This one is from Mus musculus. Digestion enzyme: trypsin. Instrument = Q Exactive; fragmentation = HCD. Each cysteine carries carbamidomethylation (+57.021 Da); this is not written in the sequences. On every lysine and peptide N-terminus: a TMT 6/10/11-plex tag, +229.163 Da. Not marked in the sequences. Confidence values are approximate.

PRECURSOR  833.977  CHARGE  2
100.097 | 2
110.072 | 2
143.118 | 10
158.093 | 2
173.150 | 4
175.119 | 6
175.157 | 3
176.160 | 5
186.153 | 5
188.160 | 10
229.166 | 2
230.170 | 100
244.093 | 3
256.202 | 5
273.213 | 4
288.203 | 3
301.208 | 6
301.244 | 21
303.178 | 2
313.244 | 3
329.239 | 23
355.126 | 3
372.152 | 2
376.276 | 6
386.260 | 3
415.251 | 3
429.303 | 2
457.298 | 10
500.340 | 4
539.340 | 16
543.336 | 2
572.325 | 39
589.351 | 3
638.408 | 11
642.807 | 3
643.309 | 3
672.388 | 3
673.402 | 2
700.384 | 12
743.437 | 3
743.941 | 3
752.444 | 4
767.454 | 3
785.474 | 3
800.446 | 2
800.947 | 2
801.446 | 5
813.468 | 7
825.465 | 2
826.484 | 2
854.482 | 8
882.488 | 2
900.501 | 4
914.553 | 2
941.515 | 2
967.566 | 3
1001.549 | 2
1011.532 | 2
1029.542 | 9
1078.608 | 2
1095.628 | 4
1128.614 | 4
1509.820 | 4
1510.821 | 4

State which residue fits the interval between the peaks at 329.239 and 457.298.
The gap comes to 128.059. The residue that fits is glutamine (Q), residue mass 128.059.

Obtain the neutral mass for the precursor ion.
1665.939 Da, found by subtracting 1.00728 from the m/z and multiplying the difference by 2.

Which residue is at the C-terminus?
Tyrosine, written Y.

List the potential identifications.
VQDQLSEVKY
P(correct): 0.99

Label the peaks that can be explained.
y2 539.340, y3 638.408, y4 767.454, y5 854.482, y6 967.566, y7 1095.628, b1 329.239, b2 457.298, b3 572.325, b4 700.384, b5 813.468, b6 900.501, b7 1029.542, b8 1128.614, b9(2+) 743.437, y7-NH3 1078.608, b6-H2O 882.488, b7-H2O 1011.532, a1 301.244, a2 429.303, a4 672.388, a5 785.474, a7 1001.549, precursor-NH3(2+) 825.465, int. QD 244.093, int. QDQ 372.152, cleaved tag 230.170, b9(2+) 13C 743.941